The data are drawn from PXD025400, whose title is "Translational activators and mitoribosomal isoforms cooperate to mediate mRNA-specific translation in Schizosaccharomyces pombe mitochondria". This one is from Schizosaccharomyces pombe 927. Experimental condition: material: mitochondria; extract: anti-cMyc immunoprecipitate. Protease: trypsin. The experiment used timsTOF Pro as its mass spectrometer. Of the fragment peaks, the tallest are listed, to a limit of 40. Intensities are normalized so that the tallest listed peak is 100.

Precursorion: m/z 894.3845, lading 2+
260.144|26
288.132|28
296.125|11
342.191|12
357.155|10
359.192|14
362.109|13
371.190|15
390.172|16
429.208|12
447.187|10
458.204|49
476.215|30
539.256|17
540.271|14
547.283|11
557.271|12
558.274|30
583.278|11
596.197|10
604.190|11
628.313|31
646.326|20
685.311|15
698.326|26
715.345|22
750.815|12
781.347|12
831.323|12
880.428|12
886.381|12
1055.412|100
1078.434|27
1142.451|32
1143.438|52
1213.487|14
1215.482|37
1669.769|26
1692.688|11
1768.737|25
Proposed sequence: TWSTVASPESSC[Carbamidomethyl]NSM[Oxidation]K
Reliability: 90%
Calculated mass: 1786.7502 Da; Error: +2.4 ppm; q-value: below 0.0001; Precursor neutral mass: 1786.754 Da
Assignments: 260.144 [a2], 288.132 [b2], 357.155 [b3-H2O], 359.192 [int. STVA], 458.204 [b4-H2O], 476.215 [b4], 557.271 [b5-H2O], 628.313 [b6-H2O], 646.326 [b6], 715.345 [b7-H2O], 750.815 [y14²⁺], 1055.412 [y9], 1142.451 [y10], 1213.487 [y11]